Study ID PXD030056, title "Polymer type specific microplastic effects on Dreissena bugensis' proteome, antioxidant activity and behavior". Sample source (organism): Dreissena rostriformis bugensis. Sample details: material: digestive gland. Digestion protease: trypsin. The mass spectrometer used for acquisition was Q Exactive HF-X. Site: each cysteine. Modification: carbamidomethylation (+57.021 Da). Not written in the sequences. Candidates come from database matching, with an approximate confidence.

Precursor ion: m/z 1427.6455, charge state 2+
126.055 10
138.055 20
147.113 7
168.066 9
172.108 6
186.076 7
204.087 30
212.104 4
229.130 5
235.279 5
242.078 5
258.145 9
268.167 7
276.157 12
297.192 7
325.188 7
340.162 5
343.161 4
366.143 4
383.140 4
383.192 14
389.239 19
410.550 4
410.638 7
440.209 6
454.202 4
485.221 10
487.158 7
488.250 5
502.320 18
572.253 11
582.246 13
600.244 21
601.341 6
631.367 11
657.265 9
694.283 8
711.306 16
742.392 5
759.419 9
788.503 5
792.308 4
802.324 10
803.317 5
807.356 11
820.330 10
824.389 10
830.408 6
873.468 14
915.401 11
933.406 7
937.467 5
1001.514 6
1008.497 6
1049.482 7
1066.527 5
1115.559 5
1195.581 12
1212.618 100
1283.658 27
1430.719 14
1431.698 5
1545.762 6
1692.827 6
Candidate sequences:
- DCGPGLGYLNDFDFAPNQNQELLEK (99%)
Mods: only the fixed ones
Precursor error: -5.3 ppm
Explained intensity: 63%
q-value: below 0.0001
Neutral mass: 2853.276 Da
Order not shown by the fragments: D1-G5, N10-D11
Peak assignments: {"y1": 147.11, "y2": 276.16, "y3": 389.24, "y4": 502.32, "y5": 631.37, "y6": 759.42, "y7": 873.47, "y8": 1001.51, "y9": 1115.56, "y10": 1212.62, "y11": 1283.66, "y12": 1430.72, "y13": 1545.76, "y14": 1692.83, "b5": 487.16, "b6": 600.24, "b7": 657.27, "b8": 820.33, "b9": 933.41, "y2-H2O": 258.15, "y6-NH3": 742.39, "y10-NH3": 1195.58, "b6-H2O": 582.25, "b8-H2O": 802.32, "b9-H2O": 915.40, "internal PN": 212.10, "internal PGL": 268.17, "internal GPGL": 325.19, "internal PNQ": 340.16, "internal LND": 343.16, "internal PNQN": 454.20, "internal PGLGY": 488.25, "internal PNQNQE": 711.31}